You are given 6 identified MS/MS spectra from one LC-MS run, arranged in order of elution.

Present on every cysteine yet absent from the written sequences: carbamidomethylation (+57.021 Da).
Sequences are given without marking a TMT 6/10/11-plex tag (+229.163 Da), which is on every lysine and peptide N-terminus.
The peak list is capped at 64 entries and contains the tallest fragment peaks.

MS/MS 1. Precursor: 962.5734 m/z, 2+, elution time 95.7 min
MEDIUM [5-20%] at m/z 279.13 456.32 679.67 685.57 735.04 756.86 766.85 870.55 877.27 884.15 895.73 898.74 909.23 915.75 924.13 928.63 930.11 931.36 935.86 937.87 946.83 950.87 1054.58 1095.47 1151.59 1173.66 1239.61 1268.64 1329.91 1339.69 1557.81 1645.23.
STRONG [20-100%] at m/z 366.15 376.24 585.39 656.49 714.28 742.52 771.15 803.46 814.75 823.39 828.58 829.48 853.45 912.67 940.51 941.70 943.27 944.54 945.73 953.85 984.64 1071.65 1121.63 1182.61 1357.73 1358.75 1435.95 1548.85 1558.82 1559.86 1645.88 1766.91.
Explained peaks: y(1) +K (376.24) | y(4) +PVI (685.57) | y(5) +G (742.52) | y(6) +Q (870.55) | y(7) +N (984.64) | y(8) +H (1121.63) | y(9) +F (1268.64) | y(10) +A (1339.69) | y(11)^2+ +E (735.04) | b(2) +LL (456.32) | b(3) +E (585.39) | b(4) +A (656.49) | b(5) +F (803.46) | b(6) +H (940.51) | b(7) +N (1054.58) | b(8) +Q (1182.61) | b(9) +G (1239.61) | b(12) +PVI (1548.85) | y(6)-NH3 (853.45) | precursor-H2O^2+ (953.85) | b(6) isotope (941.70)
Call: LLEAFHNQGPVIK [99%]
Modifications: only the fixed ones
Molecular formula: C84[13C]8H148N20[15N]2O22
Precursor error: -1.3 ppm
Order not shown by the fragments: L1-L2, P10-I12

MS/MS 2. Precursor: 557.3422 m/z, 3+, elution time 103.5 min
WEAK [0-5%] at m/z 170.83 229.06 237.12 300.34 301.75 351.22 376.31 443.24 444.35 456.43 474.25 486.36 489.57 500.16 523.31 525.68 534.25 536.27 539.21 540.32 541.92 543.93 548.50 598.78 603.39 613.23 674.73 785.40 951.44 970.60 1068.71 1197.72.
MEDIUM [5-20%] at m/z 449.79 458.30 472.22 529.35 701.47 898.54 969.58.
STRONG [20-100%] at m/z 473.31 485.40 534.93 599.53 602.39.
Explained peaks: y(1) +K (376.31) | y(2) +P (473.31) | y(2)^2+ (237.12) | y(3) +E (602.39) | y(3)^2+ (301.75) | y(4) +V (701.47) | y(4)^2+ (351.22) | y(6)^2+ +LA (443.24) | b(2) +IL (456.43) | b(5) +EAE (785.40) | b(6) +L (898.54) | b(6)^2+ (449.79) | b(7) +A (969.58) | b(7)^2+ (485.40) | b(8) +V (1068.71) | b(8)^2+ (534.93) | b(9) +E (1197.72) | b(9)^2+ (599.53) | y(8)-H2O^2+ (534.25) | y(2) isotope (474.25) | y(3) isotope (603.39) | b(7) isotope (970.60)
Call: ILEAELAVEPK [99%]
Modifications: only the fixed ones
Molecular formula: C71[13C]8H134N14[15N]2O22
Precursor error: -1.2 ppm
Order not shown by the fragments: I1-L2, E3-E5

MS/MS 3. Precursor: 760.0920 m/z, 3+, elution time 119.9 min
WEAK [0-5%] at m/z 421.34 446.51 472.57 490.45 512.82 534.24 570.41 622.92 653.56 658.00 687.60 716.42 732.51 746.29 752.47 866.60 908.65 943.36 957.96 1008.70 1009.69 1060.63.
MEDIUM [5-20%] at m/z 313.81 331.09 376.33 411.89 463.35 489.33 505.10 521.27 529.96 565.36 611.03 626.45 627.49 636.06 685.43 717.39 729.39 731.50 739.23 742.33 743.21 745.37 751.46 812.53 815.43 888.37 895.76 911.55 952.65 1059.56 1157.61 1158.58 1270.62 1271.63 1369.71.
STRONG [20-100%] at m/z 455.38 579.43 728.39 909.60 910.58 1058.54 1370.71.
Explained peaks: y(1) +K (376.33) | y(2) +L (489.33) | y(3) +H (626.45) | y(3)^2+ (313.81) | y(4) +W (812.53) | y(5) +P (909.60) | y(5)^2+ (455.38) | y(6) +V (1008.70) | y(8)^2+ +VL (611.03) | b(3) +TSF (565.36) | b(4) +Y (728.39) | b(5) +S (815.43) | b(7) +QD (1058.54) | b(7)^2+ (529.96) | b(8) +V (1157.61) | b(8)^2+ (579.43) | b(9) +L (1270.62) | b(9)^2+ (636.06) | b(10) +V (1369.71) | b(10)^2+ (685.43) | b(13)^2+ +PWH (895.76) | b(8)-H2O^2+ (570.41) | y(2) isotope (490.45) | y(3) isotope (627.49) | b(4) isotope (729.39) | y(5) isotope (910.58) | y(6) isotope (1009.69) | b(7) isotope (1059.56) | b(8) isotope (1158.58)
Call: TSFYSQDVLVPWHLK [99%]
Modifications: only the fixed ones
Molecular formula: C103[13C]8H166N22[15N]2O27
Precursor error: -0.9 ppm
Order not shown by the fragments: T1-F3, Q6-D7

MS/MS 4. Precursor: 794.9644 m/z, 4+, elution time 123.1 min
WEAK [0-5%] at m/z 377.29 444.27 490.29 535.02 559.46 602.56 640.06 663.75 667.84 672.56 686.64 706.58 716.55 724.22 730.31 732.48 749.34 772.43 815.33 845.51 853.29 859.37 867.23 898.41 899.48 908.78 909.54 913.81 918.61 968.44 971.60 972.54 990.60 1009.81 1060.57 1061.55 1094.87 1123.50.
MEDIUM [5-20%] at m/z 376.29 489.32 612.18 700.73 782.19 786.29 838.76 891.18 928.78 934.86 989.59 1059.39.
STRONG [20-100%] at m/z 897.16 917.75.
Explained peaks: y(1) +K (376.29) | y(2) +L (489.32) | y(3) +L (602.56) | y(4) +N (716.55) | y(7) +GSE (989.59) | y(11)^2+ (672.56) | b(8)^2+ (535.02) | b(10)^2+ +PL (640.06) | b(13)^2+ +GQV (782.19) | b(14)^2+ +L (838.76) | b(15)^2+ +G (867.23) | b(16)^2+ +T (917.75) | b(18)^2+ +PS (1009.81) | b(20)^2+ +VA (1094.87) | b(25)^3+ (897.16) | y(1) isotope (377.29) | y(2) isotope (490.29) | y(7) isotope (990.60)
Call: EVANAVVRPLGQVLGTPSVAGSENLLK [99%]
Modifications: only the fixed ones
Molecular formula: C135[13C]8H244N36[15N]2O42
Precursor error: -1.6 ppm
Order not shown by the fragments: E1-R8, P9-L10, G11-V13, P17-S18, V19-A20, G21-E23

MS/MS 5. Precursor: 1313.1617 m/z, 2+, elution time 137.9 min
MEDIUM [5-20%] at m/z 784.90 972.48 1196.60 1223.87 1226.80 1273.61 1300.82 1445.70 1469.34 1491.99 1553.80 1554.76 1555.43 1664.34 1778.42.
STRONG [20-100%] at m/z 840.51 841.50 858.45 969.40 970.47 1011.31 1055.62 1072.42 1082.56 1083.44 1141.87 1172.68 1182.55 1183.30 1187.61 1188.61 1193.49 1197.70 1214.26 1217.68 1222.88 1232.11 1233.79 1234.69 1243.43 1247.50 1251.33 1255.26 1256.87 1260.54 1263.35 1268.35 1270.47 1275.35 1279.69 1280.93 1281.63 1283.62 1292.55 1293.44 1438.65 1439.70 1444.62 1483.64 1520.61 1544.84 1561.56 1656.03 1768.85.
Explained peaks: y(8) (969.40) | y(9) +I (1082.56) | y(12) +EQV (1438.65) | y(13) +D (1553.80) | b(6) (858.45) | b(8) +LT (1072.42) | b(9) +D (1187.61) | b(11) +EQ (1444.62) | b(8)-NH3 (1055.62) | y(7) or b(6)-H2O (840.51) | b(9) isotope (1188.61) | y(12) isotope (1439.70) | b(11) isotope (1445.70) | y(13) isotope (1554.76)
Call: AQPFGQLTDEQVIENAGEFFR [90%]
Modifications: only the fixed ones
Molecular formula: C115[13C]4H178N29[15N]O37
Precursor error: +0.6 ppm
Order not shown by the fragments: A1-Q6, L7-T8, E10-Q11, E14-R21

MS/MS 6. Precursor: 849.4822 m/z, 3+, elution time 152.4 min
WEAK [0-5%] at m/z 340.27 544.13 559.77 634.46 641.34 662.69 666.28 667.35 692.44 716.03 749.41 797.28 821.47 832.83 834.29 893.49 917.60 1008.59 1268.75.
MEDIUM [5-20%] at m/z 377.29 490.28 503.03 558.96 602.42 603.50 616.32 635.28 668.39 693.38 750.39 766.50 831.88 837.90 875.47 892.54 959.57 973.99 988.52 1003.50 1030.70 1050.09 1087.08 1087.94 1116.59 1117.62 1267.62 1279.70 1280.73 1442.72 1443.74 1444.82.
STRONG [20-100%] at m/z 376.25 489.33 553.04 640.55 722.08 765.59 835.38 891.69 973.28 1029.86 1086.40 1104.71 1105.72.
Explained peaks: y(1) +K (376.25) | y(2) +L (489.33) | y(3) +I (602.42) | y(4) +Y (765.59) | y(7) +PEL (1104.71) | y(7)^2+ (553.04) | y(8) +Y (1267.62) | y(8)^2+ (634.46) | y(9)^2+ +Y (716.03) | b(7) (1003.50) | b(8) +L (1116.59) | b(8)^2+ (558.96) | b(9) +Y (1279.70) | b(9)^2+ (640.55) | b(10) +Y (1442.72) | b(10)^2+ (722.08) | b(13)^2+ +PEL (891.69) | b(14)^2+ +Y (973.28) | b(15)^2+ +I (1029.86) | b(16)^2+ +L (1086.40) | y(15)-H2O^2+ (1050.09) | b(5) or b(12)^2+ (835.38) | y(1) isotope (377.29) | y(2) isotope (490.28) | y(3) isotope (603.50) | y(4) isotope (766.50) | y(7) isotope (1105.72) | b(8) isotope (1117.62) | y(8) isotope (1268.75) | b(9) isotope (1280.73) | b(10) isotope (1443.74)
Call: SLNQYPALYYPELYILK [99%]
Modifications: only the fixed ones
Molecular formula: C118[13C]8H190N22[15N]2O31
Precursor error: +0.4 ppm
Order not shown by the fragments: S1-A7, P11-L13

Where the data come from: The sample was taken from Homo sapiens. Conditions of this sample: fraction: 2. Enzyme used for proteolysis: trypsin. The instrument was Orbitrap Fusion Lumos, and the fragmentation method was CID. Low-resolution MS/MS; allow 0.5 m/z on fragment masses.